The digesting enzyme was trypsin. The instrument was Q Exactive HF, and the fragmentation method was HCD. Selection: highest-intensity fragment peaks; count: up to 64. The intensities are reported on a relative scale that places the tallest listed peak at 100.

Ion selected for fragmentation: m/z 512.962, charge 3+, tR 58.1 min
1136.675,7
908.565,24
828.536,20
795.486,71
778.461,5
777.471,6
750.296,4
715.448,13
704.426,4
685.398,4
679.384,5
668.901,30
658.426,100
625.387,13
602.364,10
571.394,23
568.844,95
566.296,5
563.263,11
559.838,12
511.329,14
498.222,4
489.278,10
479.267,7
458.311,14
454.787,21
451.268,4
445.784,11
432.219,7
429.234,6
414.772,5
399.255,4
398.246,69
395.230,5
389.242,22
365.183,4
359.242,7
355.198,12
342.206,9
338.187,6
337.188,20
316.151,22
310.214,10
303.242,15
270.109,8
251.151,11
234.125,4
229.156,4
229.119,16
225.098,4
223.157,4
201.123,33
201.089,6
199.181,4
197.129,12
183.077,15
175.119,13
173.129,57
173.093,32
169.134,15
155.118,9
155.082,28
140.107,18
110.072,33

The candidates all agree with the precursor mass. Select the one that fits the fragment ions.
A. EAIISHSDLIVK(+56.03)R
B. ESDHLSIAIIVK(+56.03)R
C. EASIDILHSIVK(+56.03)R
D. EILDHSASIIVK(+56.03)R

Answer C: EASIDILHSIVK(+56.03)R.

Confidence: very likely
Fragment matches: 110.072 is imm H | 173.093 is a2 | 173.129 is int SI-CO | 175.119 is y1 | 183.077 is b2-H2O | 201.089 is b2 | 201.123 is int SI | 223.157 is int LH-CO | 225.098 is int HS | 229.119 is int ID | 251.151 is int LH | 270.109 is b3-H2O | 316.151 is int SID | 359.242 is y2 | 389.242 is y6-H2O++ | 398.246 is y6++ | 429.234 is int SIDI | 445.784 is y7-H2O++ | 451.268 is int ILHS | 454.787 is y7++ | 458.311 is y3 | 498.222 is b5-H2O | 511.329 is y8++ | 559.838 is y9-H2O++ | 568.844 is y9++ | 571.394 is y4 | 625.387 is y10++ | 658.426 is y5 | 668.901 is y11++ | 704.426 is y12++ | 777.471 is y6-H2O | 778.461 is y6-NH3 | 795.486 is y6 | 908.565 is y7 | 1136.675 is y9